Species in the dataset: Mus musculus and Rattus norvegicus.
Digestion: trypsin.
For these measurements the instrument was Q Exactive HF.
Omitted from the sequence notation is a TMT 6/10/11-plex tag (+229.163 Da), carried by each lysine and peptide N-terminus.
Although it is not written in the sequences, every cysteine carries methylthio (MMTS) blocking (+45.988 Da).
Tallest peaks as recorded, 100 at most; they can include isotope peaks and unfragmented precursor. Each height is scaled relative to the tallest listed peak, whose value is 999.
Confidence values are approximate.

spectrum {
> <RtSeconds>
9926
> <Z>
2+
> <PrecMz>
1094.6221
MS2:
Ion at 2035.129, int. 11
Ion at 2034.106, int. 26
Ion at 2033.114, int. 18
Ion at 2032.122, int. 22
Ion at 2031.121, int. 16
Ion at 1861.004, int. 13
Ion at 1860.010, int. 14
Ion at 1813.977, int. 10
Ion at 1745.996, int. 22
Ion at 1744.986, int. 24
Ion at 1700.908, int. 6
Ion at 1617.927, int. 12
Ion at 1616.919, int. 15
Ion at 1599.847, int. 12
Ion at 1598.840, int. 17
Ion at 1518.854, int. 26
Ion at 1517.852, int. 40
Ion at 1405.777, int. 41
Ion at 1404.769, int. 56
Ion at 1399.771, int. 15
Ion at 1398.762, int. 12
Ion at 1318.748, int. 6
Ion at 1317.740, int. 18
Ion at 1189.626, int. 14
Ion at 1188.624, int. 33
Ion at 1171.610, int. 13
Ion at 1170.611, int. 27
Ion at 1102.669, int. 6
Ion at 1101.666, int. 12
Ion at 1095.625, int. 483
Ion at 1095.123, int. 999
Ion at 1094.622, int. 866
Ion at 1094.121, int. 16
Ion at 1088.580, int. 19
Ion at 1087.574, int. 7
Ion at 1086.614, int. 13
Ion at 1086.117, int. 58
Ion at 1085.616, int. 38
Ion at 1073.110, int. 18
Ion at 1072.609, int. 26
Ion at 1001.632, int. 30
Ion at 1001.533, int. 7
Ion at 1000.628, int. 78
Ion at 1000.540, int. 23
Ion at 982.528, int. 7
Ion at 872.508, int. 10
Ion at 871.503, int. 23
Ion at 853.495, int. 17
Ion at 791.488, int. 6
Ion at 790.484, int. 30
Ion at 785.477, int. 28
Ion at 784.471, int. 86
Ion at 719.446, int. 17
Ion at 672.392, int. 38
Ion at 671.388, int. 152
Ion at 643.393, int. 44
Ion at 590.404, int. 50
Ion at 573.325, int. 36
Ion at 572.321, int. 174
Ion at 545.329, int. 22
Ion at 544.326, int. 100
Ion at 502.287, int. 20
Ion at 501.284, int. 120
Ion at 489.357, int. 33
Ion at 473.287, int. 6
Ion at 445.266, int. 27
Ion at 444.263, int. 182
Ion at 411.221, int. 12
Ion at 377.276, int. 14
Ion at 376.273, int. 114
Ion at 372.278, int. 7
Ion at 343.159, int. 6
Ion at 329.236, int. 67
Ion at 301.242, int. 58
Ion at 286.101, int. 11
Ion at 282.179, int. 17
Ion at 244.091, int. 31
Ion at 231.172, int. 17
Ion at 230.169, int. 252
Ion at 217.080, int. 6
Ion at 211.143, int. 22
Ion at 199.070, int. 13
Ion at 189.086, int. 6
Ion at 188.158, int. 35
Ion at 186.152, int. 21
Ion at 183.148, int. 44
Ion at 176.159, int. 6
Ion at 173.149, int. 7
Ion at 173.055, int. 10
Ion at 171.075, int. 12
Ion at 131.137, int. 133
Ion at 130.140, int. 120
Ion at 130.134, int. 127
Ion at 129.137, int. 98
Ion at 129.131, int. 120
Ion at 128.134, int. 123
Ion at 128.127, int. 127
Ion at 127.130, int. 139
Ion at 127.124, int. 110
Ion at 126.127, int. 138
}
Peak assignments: 376.27 is y1, 489.36 is y2, 590.40 is y3, 719.45 is y4, 790.48 is y5, 1101.67 is y8, 1317.74 is y10, 1404.77 is y11, 1517.85 is y12, 1616.92 is y13, 1744.99 is y15, 1860.01 is y16, 329.24 is b1, 444.26 is b2, 501.28 is b3, 572.32 is b4, 671.39 is b5, 784.47 is b6, 871.50 is b7, 1000.54 is b8, 1087.57 is b9, 1188.62 is b10, 1398.76 is b12, 1598.84 is b14, 853.50 is b7-H2O, 982.53 is b8-H2O, 1170.61 is b10-H2O, 301.24 is a1, 473.29 is a3, 544.33 is a4, 643.39 is a5, 1085.62 is p-H2O(2+), 1086.12 is p-NH3(2+), 1094.62 is p(2+), 171.08 is int ST-H2O, 173.06 is int DG, 183.15 is int PI-CO, 189.09 is int ST, 199.07 is int SE-H2O, 211.14 is int PI, 217.08 is int SE, 244.09 is int DGA, 282.18 is int PIA, 343.16 is int DGAV, 411.22 is int PIAE, 230.17 is whole tag, 126.13 is reporter ion, 127.12 is reporter ion, 127.13 is reporter ion, 128.13 is reporter ion, 128.13 is reporter ion, 129.13 is reporter ion, 129.14 is reporter ion, 130.13 is reporter ion, 130.14 is reporter ion, 131.14 is reporter ion, 231.17 is whole tag isotope, 377.28 is y1 isotope, 445.27 is b2 isotope, 502.29 is b3 isotope, 545.33 is a4 isotope, 573.33 is b4 isotope, 672.39 is b5 isotope, 785.48 is b6 isotope, 791.49 is y5 isotope, 872.51 is b7 isotope, 1086.61 is p-NH3(2+) isotope, 1095.12 is p(2+) isotope, 1095.63 is p(2+) 2nd isotope, 1102.67 is y8 isotope, 1171.61 is b10-H2O isotope, 1189.63 is b10 isotope, 1318.75 is y10 isotope, 1399.77 is b12 isotope, 1405.78 is y11 isotope, 1518.85 is y12 isotope, 1599.85 is b14 isotope, 1617.93 is y13 isotope, 1746.00 is y15 isotope, 1861.00 is y16 isotope
Proposed sequence: VDGAVISESTPIAETIK
Est. probability: 0.99
Formula: C91[13C]8H168N20[15N]2O32
Monoisotopic mass: 2187.2404 Da
Explained intensity: 94%
Bonds covered: 15 of 16
Taxon: Rattus norvegicus
Measured neutral mass: 2187.230 Da
Order not fixed by the main ion series: P11-I12